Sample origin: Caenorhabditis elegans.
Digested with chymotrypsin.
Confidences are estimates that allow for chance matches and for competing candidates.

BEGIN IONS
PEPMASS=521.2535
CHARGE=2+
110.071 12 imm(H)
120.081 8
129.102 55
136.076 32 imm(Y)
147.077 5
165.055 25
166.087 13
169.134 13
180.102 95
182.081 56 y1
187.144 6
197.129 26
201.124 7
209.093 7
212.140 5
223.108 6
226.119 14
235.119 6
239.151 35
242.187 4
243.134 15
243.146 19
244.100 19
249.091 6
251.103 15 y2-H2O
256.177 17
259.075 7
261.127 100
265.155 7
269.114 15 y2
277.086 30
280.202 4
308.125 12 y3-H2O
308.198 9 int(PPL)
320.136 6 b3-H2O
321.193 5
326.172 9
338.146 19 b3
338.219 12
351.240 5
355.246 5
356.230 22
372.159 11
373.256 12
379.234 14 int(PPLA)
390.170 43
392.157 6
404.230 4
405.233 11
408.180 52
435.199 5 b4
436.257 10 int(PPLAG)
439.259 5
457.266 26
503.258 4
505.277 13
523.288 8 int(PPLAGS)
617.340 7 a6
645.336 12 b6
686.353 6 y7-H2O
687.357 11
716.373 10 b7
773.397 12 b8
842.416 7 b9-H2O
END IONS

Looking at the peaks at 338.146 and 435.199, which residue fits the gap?
That is a gap of 97.053, so it matches proline (P) (residue mass 97.053).

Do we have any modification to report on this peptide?
No.

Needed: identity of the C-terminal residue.
Y = tyrosine.

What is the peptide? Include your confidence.
AEHPPLAGSY
Match probability: 99%

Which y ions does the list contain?
y1 and y2.

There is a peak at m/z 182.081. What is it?
m/z 182.081 is due to y1, that is, the last residue (Y), charge 1+.